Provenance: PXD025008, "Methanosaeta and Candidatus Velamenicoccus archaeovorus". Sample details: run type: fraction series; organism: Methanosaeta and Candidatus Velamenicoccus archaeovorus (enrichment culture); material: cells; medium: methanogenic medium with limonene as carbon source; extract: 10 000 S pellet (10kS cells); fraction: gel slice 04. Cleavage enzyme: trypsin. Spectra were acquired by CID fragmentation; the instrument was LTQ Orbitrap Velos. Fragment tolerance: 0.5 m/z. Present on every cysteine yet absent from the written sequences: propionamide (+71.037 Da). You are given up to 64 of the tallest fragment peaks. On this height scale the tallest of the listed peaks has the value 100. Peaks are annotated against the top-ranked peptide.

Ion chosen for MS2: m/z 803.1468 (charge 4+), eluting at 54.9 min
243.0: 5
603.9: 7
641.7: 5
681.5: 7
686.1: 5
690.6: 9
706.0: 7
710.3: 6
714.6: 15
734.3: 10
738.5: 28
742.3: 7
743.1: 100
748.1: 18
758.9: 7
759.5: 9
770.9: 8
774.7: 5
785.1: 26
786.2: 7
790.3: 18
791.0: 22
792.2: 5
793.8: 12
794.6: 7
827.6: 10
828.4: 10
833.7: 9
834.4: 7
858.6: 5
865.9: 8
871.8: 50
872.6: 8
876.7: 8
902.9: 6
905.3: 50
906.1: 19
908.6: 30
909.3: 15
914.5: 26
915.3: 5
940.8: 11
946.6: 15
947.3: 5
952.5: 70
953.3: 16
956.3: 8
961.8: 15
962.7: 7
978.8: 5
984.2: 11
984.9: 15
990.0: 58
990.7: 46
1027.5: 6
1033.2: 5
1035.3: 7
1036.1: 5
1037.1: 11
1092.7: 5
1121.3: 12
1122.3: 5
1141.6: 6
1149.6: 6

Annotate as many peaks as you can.
- y13 2+, 706.0
- y14 2+ +H, 774.7
- y16 2+ +FG, 876.7
- y17 2+ +G, 905.3
- y18 2+ +I, 961.8
- y19 2+ +F, 1035.3
- y19 3+, 690.6
- y20 2+ +D, 1092.7
- y21 2+ +G, 1121.3
- y21 3+, 748.1
- y23 3+ +EQ, 833.7
- y24 3+ +N, 871.8
- y27 3+ +LNQ, 990.0
- b2 +LE, 243.0
- b10, 1141.6

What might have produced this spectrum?
LELNQNEQGDFIGFGHQALTADNAQHTLK
Probability: 99%
Other contenders: n/a

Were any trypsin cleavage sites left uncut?
No.